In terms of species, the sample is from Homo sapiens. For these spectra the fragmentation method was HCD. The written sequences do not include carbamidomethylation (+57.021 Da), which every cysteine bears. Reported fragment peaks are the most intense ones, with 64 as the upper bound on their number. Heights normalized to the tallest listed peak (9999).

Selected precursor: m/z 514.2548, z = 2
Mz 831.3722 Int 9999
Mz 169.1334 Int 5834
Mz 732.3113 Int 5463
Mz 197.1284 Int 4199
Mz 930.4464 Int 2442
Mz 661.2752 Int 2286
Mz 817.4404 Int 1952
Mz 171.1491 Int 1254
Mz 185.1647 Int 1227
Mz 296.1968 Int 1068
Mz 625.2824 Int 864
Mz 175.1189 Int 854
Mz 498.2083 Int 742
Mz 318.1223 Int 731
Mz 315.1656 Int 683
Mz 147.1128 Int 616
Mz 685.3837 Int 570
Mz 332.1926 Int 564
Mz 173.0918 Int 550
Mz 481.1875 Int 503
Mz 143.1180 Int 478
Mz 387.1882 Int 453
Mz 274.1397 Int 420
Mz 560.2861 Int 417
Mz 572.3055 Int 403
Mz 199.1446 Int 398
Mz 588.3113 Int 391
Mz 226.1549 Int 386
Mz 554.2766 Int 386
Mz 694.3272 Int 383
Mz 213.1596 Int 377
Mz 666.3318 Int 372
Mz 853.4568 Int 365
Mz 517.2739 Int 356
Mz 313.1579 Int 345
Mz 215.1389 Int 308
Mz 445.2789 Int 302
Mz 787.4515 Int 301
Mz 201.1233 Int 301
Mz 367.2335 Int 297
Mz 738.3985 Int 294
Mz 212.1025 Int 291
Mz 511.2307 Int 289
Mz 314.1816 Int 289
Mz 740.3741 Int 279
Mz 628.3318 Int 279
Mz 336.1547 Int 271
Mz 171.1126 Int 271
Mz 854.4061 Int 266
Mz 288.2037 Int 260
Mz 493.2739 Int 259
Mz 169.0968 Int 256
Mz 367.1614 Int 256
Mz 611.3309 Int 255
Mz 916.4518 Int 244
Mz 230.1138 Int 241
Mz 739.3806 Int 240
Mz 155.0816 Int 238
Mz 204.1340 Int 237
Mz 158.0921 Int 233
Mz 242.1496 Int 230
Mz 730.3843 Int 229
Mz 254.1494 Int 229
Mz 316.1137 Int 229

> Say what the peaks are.
y6 831.3722, a2 169.1334, y5 732.3113, b2 197.1284, y7 930.4464, y4 661.2752, VV-CO internal 171.1491, b3 296.1968, y1 175.1189, y3 498.2083, y2-NH3 318.1223, y3-NH3 481.1875, VA-CO internal 143.1180, VV internal 199.1446, b4 367.2335, VA internal 171.1126, y1-NH3 158.0921

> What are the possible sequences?
PVVAYYCR, very strong, 99%